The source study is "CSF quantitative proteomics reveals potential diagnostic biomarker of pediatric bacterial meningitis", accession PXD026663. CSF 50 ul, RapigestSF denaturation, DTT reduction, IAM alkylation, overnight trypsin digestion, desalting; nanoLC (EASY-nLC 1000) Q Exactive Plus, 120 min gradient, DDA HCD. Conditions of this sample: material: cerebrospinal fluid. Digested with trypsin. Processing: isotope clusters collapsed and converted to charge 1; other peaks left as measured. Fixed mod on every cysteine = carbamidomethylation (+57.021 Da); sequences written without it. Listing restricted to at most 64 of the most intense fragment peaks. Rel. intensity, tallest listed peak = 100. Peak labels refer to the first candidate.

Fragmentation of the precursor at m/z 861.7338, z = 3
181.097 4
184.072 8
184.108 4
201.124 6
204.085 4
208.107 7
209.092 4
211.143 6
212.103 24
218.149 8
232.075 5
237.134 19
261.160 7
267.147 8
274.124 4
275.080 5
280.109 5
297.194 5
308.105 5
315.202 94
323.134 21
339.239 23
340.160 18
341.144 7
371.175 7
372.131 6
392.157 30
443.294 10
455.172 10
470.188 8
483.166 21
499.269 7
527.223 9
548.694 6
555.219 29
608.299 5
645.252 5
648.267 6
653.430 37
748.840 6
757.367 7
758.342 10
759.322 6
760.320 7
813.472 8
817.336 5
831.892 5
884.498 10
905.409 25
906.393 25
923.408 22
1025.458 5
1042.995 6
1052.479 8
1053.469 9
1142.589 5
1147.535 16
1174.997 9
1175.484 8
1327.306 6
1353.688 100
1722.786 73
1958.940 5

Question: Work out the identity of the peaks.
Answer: 218.149 is y_2 +AK, 315.202 is y_3 +P, 443.294 is y_4 +K, 653.430 is y_6 +PL, 813.472 is y_7 +C, 884.498 is y_8 +A, 1142.589 is y_10 +EE, 1353.688 is y_12 +PN, 757.367 is y_13 2+ +C, 340.160 is b_3 +QPN, 923.408 is b_7, 201.124 is y_2-NH3, 297.194 is y_3-H2O, 748.840 is y_13-NH3 2+, 208.107 is b_2-H2O, 209.092 is b_2-NH3, 323.134 is b_3-NH3, 483.166 is b_4-NH3, 645.252 is b_5-H2O, 758.342 is b_6-H2O, 759.322 is b_6-NH3, 905.409 is b_7-H2O, 906.393 is b_7-NH3, 1052.479 is b_8-H2O, 1053.469 is b_8-NH3, 1174.997 is b_19-NH3 2+, 184.108 is int(PN-CO), 211.143 is int(PL), 212.103 is int(PN), 232.075 is int(AC), 261.160 is int(LF), 275.080 is int(NC), 280.109 is int(FC-CO), 308.105 is int(FC), 339.239 is int(PLK), 341.144 is int(PNE), 371.175 is int(CPL), 372.131 is int(PNC), 455.172 is int(FFC), 470.188 is int(PNEE), 499.269 is int(CPLK)

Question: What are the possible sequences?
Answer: QPNCYLFFCPNEEACPLKPAK
Confidence in the match: almost certain

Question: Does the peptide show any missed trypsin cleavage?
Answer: None were missed.

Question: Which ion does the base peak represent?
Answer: The peak at m/z 1353.688 is assigned to y_12, which represents the last 12 residues (PNEEACPLKPAK), charge 1+.